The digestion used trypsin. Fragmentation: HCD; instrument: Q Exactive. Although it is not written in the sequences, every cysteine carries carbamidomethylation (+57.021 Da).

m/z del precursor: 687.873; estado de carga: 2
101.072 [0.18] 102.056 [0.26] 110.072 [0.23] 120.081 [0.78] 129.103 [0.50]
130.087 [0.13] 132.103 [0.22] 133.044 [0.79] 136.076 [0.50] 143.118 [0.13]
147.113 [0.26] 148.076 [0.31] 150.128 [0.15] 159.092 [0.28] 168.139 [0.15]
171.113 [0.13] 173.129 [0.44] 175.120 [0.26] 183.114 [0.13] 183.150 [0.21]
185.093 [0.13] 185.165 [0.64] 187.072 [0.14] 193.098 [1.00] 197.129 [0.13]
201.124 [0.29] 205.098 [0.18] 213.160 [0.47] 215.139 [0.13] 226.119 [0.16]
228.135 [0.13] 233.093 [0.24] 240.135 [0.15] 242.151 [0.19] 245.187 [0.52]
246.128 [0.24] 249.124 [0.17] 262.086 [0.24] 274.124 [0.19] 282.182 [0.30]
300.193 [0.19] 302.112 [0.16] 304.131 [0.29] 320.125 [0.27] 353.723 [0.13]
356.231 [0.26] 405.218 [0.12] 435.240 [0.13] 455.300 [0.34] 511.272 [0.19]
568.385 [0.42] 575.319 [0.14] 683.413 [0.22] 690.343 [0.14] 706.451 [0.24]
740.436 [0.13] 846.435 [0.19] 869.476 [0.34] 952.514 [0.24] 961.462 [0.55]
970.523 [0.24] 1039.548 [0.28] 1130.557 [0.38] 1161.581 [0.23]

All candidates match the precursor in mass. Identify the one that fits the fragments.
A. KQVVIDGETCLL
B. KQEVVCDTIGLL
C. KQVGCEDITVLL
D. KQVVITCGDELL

Final answer: A, KQVVIDGETCLL. b and y ions matched: 12 for A, 3 for B, 4 for C and 6 for D.

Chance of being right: 99%
Ions assigned:
- 132.103: y1 +L
- 245.187: y2 +L
- 405.218: y3 +C
- 356.231: b3 +KQV
- 455.300: b4 +V
- 568.385: b5 +I
- 683.413: b6 +D
- 740.436: b7 +G
- 869.476: b8 +E
- 435.240: b8^2
- 970.523: b9 +T
- 1130.557: b10 +C
- 240.135: b2-NH3
- 952.514: b9-H2O
- 101.072: imm. Q
- 102.056: imm. E
- 133.044: imm. C(cam)